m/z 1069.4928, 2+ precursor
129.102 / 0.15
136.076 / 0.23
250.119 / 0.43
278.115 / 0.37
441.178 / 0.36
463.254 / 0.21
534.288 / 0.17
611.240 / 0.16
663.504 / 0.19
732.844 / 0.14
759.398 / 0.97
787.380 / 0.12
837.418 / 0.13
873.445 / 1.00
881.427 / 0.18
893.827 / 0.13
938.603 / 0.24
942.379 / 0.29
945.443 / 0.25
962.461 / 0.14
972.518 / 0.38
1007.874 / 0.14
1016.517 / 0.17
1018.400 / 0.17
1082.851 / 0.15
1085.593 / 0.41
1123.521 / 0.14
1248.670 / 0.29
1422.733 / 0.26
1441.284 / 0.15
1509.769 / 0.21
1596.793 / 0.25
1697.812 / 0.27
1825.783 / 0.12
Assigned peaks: 129.102 = y1-H2O | 136.076 = imm(Y) | 250.119 = a2 | 278.115 = b2 | 441.178 = b3 | 463.254 = y4 | 534.288 = y5 | 611.240 = b5-H2O | 759.398 = y7 | 873.445 = y8 | 972.518 = y9 | 1085.593 = y10 | 1248.670 = y11 | 1422.733 = y12 | 1596.793 = y14 | 1697.812 = y15
Call: NYYTSSC[+71.0371]YLVNPQATTNK - 90%
Elemental formula: C93H140N24O32S
Precursor mass error: -3.5 ppm
Share of listed intensity explained: 66%
Cleavages seen: 11 of 17
Order not shown by the fragments: N1-Y2, P12-Q13, T15-K18

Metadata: enzyme=trypsin. Instrument: LTQ Orbitrap Elite, HCD.